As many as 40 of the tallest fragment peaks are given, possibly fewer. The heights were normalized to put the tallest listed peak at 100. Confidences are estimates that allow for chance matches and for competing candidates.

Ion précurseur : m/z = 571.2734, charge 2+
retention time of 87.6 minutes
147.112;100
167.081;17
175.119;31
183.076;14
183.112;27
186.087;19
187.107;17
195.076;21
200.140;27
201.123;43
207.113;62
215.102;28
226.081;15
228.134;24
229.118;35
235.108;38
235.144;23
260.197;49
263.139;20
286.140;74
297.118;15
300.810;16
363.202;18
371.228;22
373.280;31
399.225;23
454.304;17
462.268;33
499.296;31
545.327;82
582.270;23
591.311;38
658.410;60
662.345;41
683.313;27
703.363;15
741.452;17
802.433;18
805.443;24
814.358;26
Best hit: VDIMTFC(+57.02)QK, probability 0.99
Modified residues: carbamidomethylation on C7
Precursor error: +1.3 ppm
Share of listed intensity explained: 18%
Cleavages seen: 5 of 8
Neutral mass: 1140.532 Da
Order not fixed by the main ion series: V1-D2, F6-Q8
Interpreted peaks: y1 at 147.112; a2 at 187.107; b2 at 215.102; y4 at 582.270; y5 at 683.313; y6 at 814.358
Probably mixed in: KAYVEANQM(+15.99)LGDLIK [z=3] - b2 at 200.140; y2 at 260.197; b3 at 363.202; y3 at 373.280; b4 at 462.268; y5 at 545.327; b5 at 591.311; y6 at 658.410; b6 at 662.345; y7 at 805.443

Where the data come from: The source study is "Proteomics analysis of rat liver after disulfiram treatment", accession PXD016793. Species of origin: Rattus norvegicus. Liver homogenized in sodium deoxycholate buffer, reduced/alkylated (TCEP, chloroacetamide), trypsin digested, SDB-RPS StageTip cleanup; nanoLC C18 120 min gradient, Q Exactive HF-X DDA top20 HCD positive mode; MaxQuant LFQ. Sample conditions: strain: Sprague-Dawley; material: liver; treatment: none (standard diet alone); dose: 0 mg/kg body weight; medium: standard diet; time: 12 weeks. The protease here was trypsin. Fragment ions were generated by HCD.